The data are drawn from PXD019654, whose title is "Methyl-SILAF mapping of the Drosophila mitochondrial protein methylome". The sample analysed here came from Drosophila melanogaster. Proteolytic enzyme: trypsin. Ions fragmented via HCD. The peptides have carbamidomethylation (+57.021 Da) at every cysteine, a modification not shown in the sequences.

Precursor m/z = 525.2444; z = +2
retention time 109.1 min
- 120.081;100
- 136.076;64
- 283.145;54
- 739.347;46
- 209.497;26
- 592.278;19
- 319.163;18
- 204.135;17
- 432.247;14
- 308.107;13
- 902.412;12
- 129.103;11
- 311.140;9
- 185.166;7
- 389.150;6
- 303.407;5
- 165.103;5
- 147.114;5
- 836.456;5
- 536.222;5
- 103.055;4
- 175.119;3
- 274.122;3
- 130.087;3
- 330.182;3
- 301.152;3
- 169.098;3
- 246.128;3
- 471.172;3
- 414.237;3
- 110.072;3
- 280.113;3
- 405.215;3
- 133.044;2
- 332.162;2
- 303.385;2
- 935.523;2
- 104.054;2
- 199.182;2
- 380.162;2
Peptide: FYFCLDGK (confidence 99%)
Mods: only the fixed ones
Calculated monoisotopic mass: 1048.4688 Da
Error: +5.2 ppm
Explained intensity: 84%
Residues the ladder does not order: none
Assignments: 120.08 is immonium F | 129.10 is y1-H2O | 130.09 is y1-NH3 | 133.04 is immonium C(cam) | 136.08 is immonium Y | 147.11 is y1 | 204.14 is y2 | 246.13 is internal-CL-CO | 274.12 is internal-CL | 280.11 is internal-FC-CO | 283.15 is a2 | 301.15 is y3-H2O | 308.11 is internal-FC | 311.14 is b2 | 319.16 is y3 | 389.15 is internal-CLD | 414.24 is y4-H2O | 432.25 is y4 | 471.17 is internal-YFC | 536.22 is internal-FCLD | 592.28 is y5 | 739.35 is y6 | 902.41 is y7